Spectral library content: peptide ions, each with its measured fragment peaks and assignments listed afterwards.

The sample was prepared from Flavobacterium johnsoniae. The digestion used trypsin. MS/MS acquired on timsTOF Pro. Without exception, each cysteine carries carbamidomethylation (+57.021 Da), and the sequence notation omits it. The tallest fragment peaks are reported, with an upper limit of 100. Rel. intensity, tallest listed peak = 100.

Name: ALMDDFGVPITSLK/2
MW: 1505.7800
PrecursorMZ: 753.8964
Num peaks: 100
231.059 3
235.108 2
271.146 3
325.158 3
344.137 2
347.252 2
348.117 2
362.100 12 int(MDD)
379.132 2
399.215 8
403.166 3
418.136 2
434.168 4
441.179 2
448.280 17 y4
449.181 4
475.186 5 int(LMDD)
481.164 4
488.193 2
491.171 4
494.293 4
500.222 4
504.259 4
510.177 4
512.308 3 int(PITSL)
518.213 2
529.214 5
531.300 3
533.236 3
534.232 7
535.225 2
537.308 2
538.199 4
546.223 9 b5
551.796 2
561.353 3 y5
566.187 5
577.233 3
580.206 6
581.234 3
594.259 3
600.263 4
603.304 2
619.268 2
620.257 4
630.302 2
635.297 2
637.261 3
641.411 2
647.280 2
648.264 4
653.349 2
658.414 100 y6
661.359 3
665.268 25
666.263 5
669.400 2
673.344 2
675.297 2
684.268 2
694.288 5
695.452 5
698.382 2
700.327 2
707.304 4
718.304 4
724.330 2
732.301 4 b7-H2O
737.297 2
746.351 3
750.315 2 b7
751.314 9
757.482 8 y7
758.490 13
778.383 2
798.475 2
805.362 2
814.502 52 y8
822.389 5
832.367 2
849.370 11 b8
863.370 4
871.528 2
876.435 2
906.465 2
961.577 5 y9
962.579 24
969.632 3
972.554 2
1061.574 4
1076.610 9 y10
1079.599 3
1191.622 3 y11
1192.636 23
1202.596 2
1222.616 3
1323.665 4
1324.668 15
1438.810 3
1919.977 3
Conf.: secure, 99%

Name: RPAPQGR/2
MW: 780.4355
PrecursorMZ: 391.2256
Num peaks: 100
223.075 2
226.122 4
232.138 2 y2
237.134 3 b2-NH3
238.084 2
248.139 3
255.137 2
260.648 3
266.155 3
268.181 2
280.048 2
280.174 4
290.149 2
291.843 3
298.106 5
308.172 6 b3-NH3
310.070 3
313.158 2
313.677 3
317.649 3
325.197 13 b3
343.210 2
346.662 2
349.165 5
355.184 2
360.700 5
365.688 6
368.163 2
374.185 3
382.225 4 precursor-H2O 2+
382.999 3
394.190 3
397.223 6
404.146 4
405.186 2
410.174 5
411.186 3
413.187 3
414.273 2
422.233 2
423.206 7
433.219 2
439.285 3
440.223 7 y4-NH3
441.282 2
457.247 15 y4
467.273 2
469.245 4
474.233 4
480.239 3
482.247 4
486.274 2
504.305 3
505.289 7
510.286 2
522.316 9 a5
523.237 7
528.290 10 y5
529.286 4
532.302 2 b5-H2O
533.287 4 b5-NH3
538.294 4
540.241 6
550.320 2 b5
558.279 3
566.292 3
569.284 2
577.310 2
579.344 2
580.333 9
581.308 2
589.325 6 b6-H2O
591.300 3
593.396 3
607.331 9 b6
608.323 19 y6-NH3
623.339 4
625.342 100 y6
629.950 2
633.336 2
634.281 3
635.262 12
636.369 6
638.751 2
651.315 3
652.298 21
663.360 2
669.324 13
685.275 3
698.344 3
705.359 5
719.392 3
722.389 18
730.362 3
764.405 38
781.440 70 precursor
785.286 7
883.472 3
973.538 4
1023.532 3
Conf.: probable, 95%

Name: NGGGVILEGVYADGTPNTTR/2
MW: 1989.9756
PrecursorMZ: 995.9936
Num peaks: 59
286.115 2 b4
340.159 2
368.156 3 b5-NH3
385.181 9 b5
471.274 2
481.238 3 b6-NH3
498.267 10 b6
512.306 1
566.334 2
582.280 1
588.311 16 y5
594.331 4 b7-NH3
611.351 6 b7
626.360 2
676.334 1
684.869 1
689.366 2 y6
705.258 1
722.399 1
723.371 3 b8-NH3
740.390 7 b8
742.401 1
746.376 10 y7
779.410 3 b9-H2O
794.899 2 y15-H2O 2+
797.422 2 b9
827.390 1
844.444 3 y16-H2O 2+
853.944 1
861.392 1 y8
862.405 5
868.467 2
879.471 4 b10-NH3
887.887 1
896.490 3 b10
902.445 1
928.416 1
930.453 2 y19-NH3 2+
932.444 6 y9
934.452 3
999.013 1
1054.554 1
1059.536 3 b11
1095.502 13 y10
1113.548 1 b12-NH3
1130.570 3 b12
1158.598 2
1196.578 2
1251.595 8 y12
1381.639 4
1403.639 3
1493.730 3 y14
1496.734 2
1589.805 1 y15-NH3
1607.852 1
1945.923 2
1972.939 10
1990.982 100 precursor
1992.979 23
Conf.: secure, 99%

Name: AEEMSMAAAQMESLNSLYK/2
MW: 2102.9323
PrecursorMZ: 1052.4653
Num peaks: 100
288.119 2
290.117 2 int(SMA)
330.130 8 b3
381.161 2
390.123 2
392.136 1
393.216 2
401.155 1
423.265 1 y3
447.259 2
452.253 2
461.172 5 b4
477.248 2
487.213 3
492.203 1
500.260 2
506.167 1
510.287 9 y4
513.155 3
520.206 2 a5
530.193 10 b5-H2O
543.240 3
548.199 4 b5
558.216 2
574.199 2
587.225 1
603.238 6
605.239 2
609.324 1
619.237 4
624.336 18 y5
633.261 2
638.287 2
651.242 2
654.240 1
661.233 7 b6-H2O
663.262 2
669.319 2 y12-NH3 2+
672.272 2
674.284 4
676.356 2
679.243 3 b6
682.257 6
689.239 1
690.275 3
692.273 1
732.259 3 b7-H2O
737.421 6 y6
743.300 4
746.316 1
750.287 10 b7
750.401 1
752.287 2
756.294 2
759.943 2
776.307 2
781.408 2
782.927 2
803.305 3 b8-H2O
821.311 14 b8
822.336 6
824.454 10 y7
834.447 3
844.338 1
888.415 1
892.360 10 b9
894.352 6
905.969 2
910.994 1
939.420 2
952.917 3
953.490 9 y8
955.499 2
979.920 2
1002.403 1 b10-H2O
1007.574 2
1021.421 6
1038.487 1
1054.477 5
1055.985 6
1056.135 2
1056.567 1
1066.519 1 y9-H2O
1085.542 3
1118.582 1
1138.091 1
1151.461 2 b11
1153.458 2
1196.569 2
1212.583 8 y10
1214.614 2
1283.502 2
1283.635 13 y11
1354.672 9 y12
1463.602 2 b14-NH3
1532.744 1
1605.854 1
2085.915 16
2090.883 3
2103.943 100 precursor
Conf.: secure, 99%

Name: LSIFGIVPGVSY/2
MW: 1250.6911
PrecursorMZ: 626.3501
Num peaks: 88
223.108 4
254.152 4 int(VPG)
269.175 9
270.057 2
314.204 4 b3
318.181 12 int(IFG)
323.173 2
325.228 4
331.184 2
341.195 7
348.191 8
353.220 5 int(VPGV)
359.215 8
360.188 3
386.243 7
390.253 4
395.271 2
403.273 5
405.212 7
415.269 3
417.275 4
422.239 4
431.270 4 int(IFGI)
435.278 2
440.251 5
448.271 5
454.846 3
457.291 1
461.275 9 b4
466.301 6
474.278 4
482.277 5
485.314 3
487.263 3
500.278 23 b5-H2O
501.290 5
504.259 10
518.304 12 b5
522.261 88 y5
529.331 5
567.355 3
572.341 3
573.345 6
575.318 4
585.355 6
587.306 4
587.709 1
589.368 3
592.371 6
599.357 25
602.806 2
603.386 34 a6
608.316 5
613.380 28 b6-H2O
615.826 5
617.369 17
621.325 100 y6
621.426 4
630.232 5
631.387 18 b6
637.371 5
645.343 4
669.429 6
683.360 12
684.401 2
685.428 19
688.329 3
711.431 6
721.360 10
730.448 11 b7
733.635 3
753.436 3
773.394 24
790.401 3
811.448 10
836.479 4
856.463 4
856.560 5
858.475 3
867.514 7
870.524 3
884.530 4 b9
885.532 7
888.562 9
955.597 5
975.553 4
983.602 4 b10
984.601 11
Conf.: secure, 99%